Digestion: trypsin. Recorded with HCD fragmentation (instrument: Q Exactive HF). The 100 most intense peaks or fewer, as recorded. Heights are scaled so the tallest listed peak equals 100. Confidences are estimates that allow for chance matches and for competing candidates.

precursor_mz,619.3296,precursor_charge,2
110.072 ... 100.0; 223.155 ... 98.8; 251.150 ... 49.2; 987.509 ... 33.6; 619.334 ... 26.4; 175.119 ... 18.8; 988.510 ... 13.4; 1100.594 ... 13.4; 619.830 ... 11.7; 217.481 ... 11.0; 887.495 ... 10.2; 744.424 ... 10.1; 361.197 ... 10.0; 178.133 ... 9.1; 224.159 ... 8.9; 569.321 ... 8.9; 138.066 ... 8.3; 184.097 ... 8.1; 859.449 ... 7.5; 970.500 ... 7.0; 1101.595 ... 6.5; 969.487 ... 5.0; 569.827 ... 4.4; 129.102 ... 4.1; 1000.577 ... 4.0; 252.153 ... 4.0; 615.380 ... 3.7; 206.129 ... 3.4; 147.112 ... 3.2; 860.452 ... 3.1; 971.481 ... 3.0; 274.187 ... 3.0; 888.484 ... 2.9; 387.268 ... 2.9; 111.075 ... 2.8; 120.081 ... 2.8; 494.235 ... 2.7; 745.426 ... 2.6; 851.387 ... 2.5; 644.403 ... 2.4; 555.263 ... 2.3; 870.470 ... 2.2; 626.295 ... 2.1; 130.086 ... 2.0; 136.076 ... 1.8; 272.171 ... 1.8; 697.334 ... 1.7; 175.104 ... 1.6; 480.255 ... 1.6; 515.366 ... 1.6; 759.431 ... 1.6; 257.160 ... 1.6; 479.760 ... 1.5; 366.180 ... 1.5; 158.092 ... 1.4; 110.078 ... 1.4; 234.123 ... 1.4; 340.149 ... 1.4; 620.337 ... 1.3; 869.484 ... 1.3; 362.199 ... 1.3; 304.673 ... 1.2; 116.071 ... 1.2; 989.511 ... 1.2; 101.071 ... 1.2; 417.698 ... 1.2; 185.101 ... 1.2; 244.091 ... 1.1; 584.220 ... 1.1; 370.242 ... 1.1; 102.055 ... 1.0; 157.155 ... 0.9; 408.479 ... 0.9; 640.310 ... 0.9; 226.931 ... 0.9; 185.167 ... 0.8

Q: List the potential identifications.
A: HIQDEK[Succinyl]LVR
Conf.: 0.99

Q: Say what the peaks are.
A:
101.071	imm. Q
102.055	imm. E
110.072	imm. H
111.075	imm. H iso1
158.092	y1-NH3
175.119	y1
223.155	a2
224.159	a2 iso1
244.091	internal QD
251.150	b2
252.153	b2 iso1
257.160	y2-NH3
274.187	y2
361.197	b3-H2O
362.199	b3-H2O iso1
370.242	y3-NH3
387.268	y3
494.235	b4
615.380	y4
619.334	precursor++
619.830	precursor++ iso1
620.337	precursor++ iso2
744.424	y5
745.426	y5 iso1
851.387	b6
859.449	y6
860.452	y6 iso1
987.509	y7
988.510	y7 iso1
989.511	y7 iso2
1100.594	y8
1101.595	y8 iso1

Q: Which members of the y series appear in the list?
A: y1, y2, y3, y4, y5, y6, y7 and y8.

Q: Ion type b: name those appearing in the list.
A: b2, b4 and b6.

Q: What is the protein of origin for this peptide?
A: Branched-chain alpha-ketoacid dehydrogenase kinase (Bckdk, O55028), residues 179 to 187.